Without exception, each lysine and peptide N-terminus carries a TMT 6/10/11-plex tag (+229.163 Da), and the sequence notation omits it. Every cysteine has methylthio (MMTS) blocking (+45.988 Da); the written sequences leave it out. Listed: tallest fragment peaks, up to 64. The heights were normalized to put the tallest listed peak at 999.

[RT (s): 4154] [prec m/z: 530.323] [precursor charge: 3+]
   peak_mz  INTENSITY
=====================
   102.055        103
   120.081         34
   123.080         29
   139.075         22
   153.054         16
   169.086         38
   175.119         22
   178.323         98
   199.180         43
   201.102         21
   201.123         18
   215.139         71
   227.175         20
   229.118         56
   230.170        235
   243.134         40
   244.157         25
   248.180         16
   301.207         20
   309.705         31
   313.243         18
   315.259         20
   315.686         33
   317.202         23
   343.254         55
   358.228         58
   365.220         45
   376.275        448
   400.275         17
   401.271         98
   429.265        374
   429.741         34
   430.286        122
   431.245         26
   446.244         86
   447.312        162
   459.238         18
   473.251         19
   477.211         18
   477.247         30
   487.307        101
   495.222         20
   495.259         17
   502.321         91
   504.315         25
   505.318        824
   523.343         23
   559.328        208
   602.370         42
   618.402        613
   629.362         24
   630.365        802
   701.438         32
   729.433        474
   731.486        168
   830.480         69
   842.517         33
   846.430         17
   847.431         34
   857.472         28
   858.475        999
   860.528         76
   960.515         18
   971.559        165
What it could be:
#1 SELAVEILEK [0.99]
Modifications: only the fixed ones
Molecular formula: C66[13C]8H127N13[15N]2O22
Theoretical neutral mass: 1587.9489 Da
Backbone bonds with an ion: 9 of 9
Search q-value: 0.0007
From protein: Myomesin-1 (Myom1, Q62234)
Protein's organism: Mus musculus
Measured neutral mass: 1587.947 Da
Order taken from the database: none
Fragment assignments: 376.275 = y1 +K, 505.318 = y2 +E, 618.402 = y3 +L, 309.705 = y3^2, 731.486 = y4 +I, 860.528 = y5 +E, 317.202 = b1 +S, 446.244 = b2 +E, 559.328 = b3 +L, 630.365 = b4 +A, 729.433 = b5 +V, 858.475 = b6 +E, 971.559 = b7 +I, 487.307 = y2-H2O, 244.157 = y2-H2O^2, 842.517 = y5-H2O, 602.370 = a4, 701.438 = a5, 830.480 = a6, 199.180 = IL-CO internal, 201.123 = VE-CO internal, 215.139 = EL-CO internal, 227.175 = IL internal, 229.118 = VE internal, 243.134 = EL internal, 102.055 = immonium E, 230.170 = tag ion

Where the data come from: Derived from Mus musculus. Recorded for this sample: strain: C57BL/6J; material: quadriceps muscle; extract: TiO2 phosphopeptide enrichment (acetyl-lysine flow-through); sex: female; mixed groups: young, aged, aged + Corylin, pooled reference. Protease used: trypsin. The peptides were measured on Orbitrap Fusion Lumos.